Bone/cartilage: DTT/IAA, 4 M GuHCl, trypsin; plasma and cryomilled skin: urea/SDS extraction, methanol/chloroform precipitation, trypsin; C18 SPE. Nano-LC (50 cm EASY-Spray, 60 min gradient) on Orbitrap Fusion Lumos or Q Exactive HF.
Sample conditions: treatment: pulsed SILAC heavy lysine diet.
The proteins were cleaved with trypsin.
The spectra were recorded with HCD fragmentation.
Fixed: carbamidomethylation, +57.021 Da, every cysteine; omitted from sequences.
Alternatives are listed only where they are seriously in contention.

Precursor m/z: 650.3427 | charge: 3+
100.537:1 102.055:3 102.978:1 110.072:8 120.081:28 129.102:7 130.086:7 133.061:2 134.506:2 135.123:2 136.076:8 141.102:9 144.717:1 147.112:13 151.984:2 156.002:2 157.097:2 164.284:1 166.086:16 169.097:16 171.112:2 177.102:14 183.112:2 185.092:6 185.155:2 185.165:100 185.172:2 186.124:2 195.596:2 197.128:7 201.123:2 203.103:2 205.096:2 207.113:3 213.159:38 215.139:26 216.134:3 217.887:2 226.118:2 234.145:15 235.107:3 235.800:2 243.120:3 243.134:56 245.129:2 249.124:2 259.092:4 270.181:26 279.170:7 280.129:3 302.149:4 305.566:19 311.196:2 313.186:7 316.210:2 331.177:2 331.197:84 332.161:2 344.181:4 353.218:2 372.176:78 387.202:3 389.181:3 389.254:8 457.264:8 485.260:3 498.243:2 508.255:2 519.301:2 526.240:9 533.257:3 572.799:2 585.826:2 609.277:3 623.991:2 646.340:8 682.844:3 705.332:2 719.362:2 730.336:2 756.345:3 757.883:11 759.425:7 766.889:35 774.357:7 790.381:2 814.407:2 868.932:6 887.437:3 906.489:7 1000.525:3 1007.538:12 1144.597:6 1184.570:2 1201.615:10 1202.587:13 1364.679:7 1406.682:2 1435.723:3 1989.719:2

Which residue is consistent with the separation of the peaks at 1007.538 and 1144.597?
Gap 137.059: histidine (H), residue mass 137.059.

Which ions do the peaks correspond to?
y1 +K (147.11) | y2 +S (234.15) | y3 +P (331.20) | y5 +SD (533.26) | y6 +L (646.34) | y7 +I (759.43) | y8 +F (906.49) | y9 +T (1007.54) | y10 +H (1144.60) | y10^2 (572.80) | y11 +G (1201.62) | y12 +Y (1364.68) | y12^2 (682.84) | y13 +A (1435.72) | y14^2 +P (766.89) | y16^2 +GF (868.93) | b2 +IV (213.16) | b3 +G (270.18) | y1-18 (129.10) | y1-17 (130.09) | y2-18 (216.13) | y3-18 (313.19) | y3-18^2 (157.10) | y14-18^2 (757.88) | a2 (185.17) | internal-PA-28 (141.10) | internal-PA (169.10) | internal-GF-28 (177.10) | internal-LS-18 (183.11) | internal-PS (185.09) | internal-LS (201.12) | internal-GF (205.10) | internal-AY-28 (207.11) | internal-AY (235.11) | internal-FP (245.13) | internal-TF (249.12) | internal-GFP (302.15) | internal-PAY (332.16) | internal-PAYG (389.18) | internal-PAYGH (526.24) | imm H (110.07) | imm F (120.08) | imm Y (136.08)

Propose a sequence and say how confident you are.
IVGFPAYGHTFILSDPSK
ID confidence: very strong

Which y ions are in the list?
y1, y2, y3, y5, y6, y7, y8, y9, y10, y11, y12, y13, y14 and y16.

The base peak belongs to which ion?
What appears at m/z 185.165 is a2, namely the first 2 residues (IV), charge 1+, minus CO.

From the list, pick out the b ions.
b2 and b3.

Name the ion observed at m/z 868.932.
m/z 868.932 corresponds to y16^2, i.e. the last 16 residues (GFPAYGHTFILSDPSK), charge 2+.